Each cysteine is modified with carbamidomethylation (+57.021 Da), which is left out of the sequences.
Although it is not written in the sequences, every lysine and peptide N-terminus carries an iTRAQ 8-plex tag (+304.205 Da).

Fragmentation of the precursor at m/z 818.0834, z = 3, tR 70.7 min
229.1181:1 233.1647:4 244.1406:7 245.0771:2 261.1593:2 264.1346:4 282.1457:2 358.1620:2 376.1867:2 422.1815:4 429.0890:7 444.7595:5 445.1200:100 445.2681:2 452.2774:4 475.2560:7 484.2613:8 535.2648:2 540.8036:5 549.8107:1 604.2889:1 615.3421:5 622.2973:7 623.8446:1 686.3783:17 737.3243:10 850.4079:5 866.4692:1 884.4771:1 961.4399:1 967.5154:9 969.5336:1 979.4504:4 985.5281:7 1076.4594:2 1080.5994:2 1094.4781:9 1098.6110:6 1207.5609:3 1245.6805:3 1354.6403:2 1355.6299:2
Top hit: FYAPTTIFIDEIDSICSR (prob. 99%)
PTMs: only the fixed ones | Chemical formula: C104[13C]7H170N25[15N]O34S | Backbone bonds with an ion: 14 of 17
Labelled peaks:
b3	686.3783
y6	737.3243
b6-H2O	967.5154
y9	1094.4781
y5	622.2973
b6	985.5281
y2-H2O	244.1406
b7	1098.6110
y7	850.4079
b2	615.3421
y8	979.4504
internal IF-CO	233.1647
y3	422.1815
b1	452.2774
y10	1207.5609
b8	1245.6805
b7-H2O	1080.5994
internal FID	376.1867
internal DE	245.0771
internal IDE	358.1620
internal IF	261.1593
y9-H2O	1076.4594
y11 isotope	1355.6299
y4	535.2648
y11	1354.6403
b5	884.4771
b5-H2O	866.4692
internal ID	229.1181
y8-H2O	961.4399
y10 2+	604.2889

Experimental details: The sample material stems from Rattus rattus. Sample conditions: material: INS-1E insulinoma cells; strain: INS-1E. Digestion protease: trypsin. The spectra come from LTQ Orbitrap Velos, and fragmentation was by HCD.